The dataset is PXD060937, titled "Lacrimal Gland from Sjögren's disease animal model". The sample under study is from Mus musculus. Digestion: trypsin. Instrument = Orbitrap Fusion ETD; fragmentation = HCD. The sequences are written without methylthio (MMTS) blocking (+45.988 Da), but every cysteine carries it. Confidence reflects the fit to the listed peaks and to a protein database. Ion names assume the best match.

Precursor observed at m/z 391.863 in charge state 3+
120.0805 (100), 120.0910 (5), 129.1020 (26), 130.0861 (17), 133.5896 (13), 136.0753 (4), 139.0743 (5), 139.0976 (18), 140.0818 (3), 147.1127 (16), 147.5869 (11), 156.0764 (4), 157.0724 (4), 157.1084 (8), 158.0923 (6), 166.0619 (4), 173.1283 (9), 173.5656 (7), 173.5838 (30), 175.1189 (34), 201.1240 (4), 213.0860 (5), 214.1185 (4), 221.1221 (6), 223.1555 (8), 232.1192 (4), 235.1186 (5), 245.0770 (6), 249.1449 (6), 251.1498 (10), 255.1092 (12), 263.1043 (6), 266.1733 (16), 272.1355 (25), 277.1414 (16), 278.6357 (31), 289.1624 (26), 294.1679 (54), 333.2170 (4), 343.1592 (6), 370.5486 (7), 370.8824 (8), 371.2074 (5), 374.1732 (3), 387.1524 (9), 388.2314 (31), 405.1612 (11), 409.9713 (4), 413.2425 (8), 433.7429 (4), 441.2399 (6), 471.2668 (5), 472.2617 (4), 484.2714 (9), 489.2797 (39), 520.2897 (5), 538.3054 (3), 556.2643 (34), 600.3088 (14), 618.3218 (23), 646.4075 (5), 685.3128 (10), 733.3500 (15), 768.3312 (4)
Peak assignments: {"175.1189": "y(1) +R", "289.1624": "y(2) +N", "388.2314": "y(3) +V", "489.2797": "y(4) +T", "618.3218": "y(5) +E", "733.3500": "y(6) +D", "294.1679": "b(2) +RH", "147.5869": "b(2)(2+)", "441.2399": "b(3) +F", "221.1221": "b(3)(2+)", "556.2643": "b(4) +D", "278.6357": "b(4)(2+)", "685.3128": "b(5) +E", "343.1592": "b(5)(2+)", "157.1084": "y(1)-18", "158.0923": "y(1)-17", "272.1355": "y(2)-17", "371.2074": "y(3)-17", "471.2668": "y(4)-18", "600.3088": "y(5)-18", "277.1414": "b(2)-17", "139.0743": "b(2)-17(2+)", "266.1733": "a(2)", "413.2425": "a(3)", "173.1283": "int TV-28", "201.1240": "int TV", "214.1185": "int VN", "245.0770": "int DE", "263.1043": "int FD", "120.0805": "imm. F"}
Candidates, best first:
  RHFDETVNR [99%]
Calculated monoisotopic mass: 1172.5687 Da
Intensity explained: 67%
Bonds covered: 7 of 8
Organism: Mus musculus
Measured neutral mass: 1172.567 Da
Residues whose order the peaks leave open: R1-H2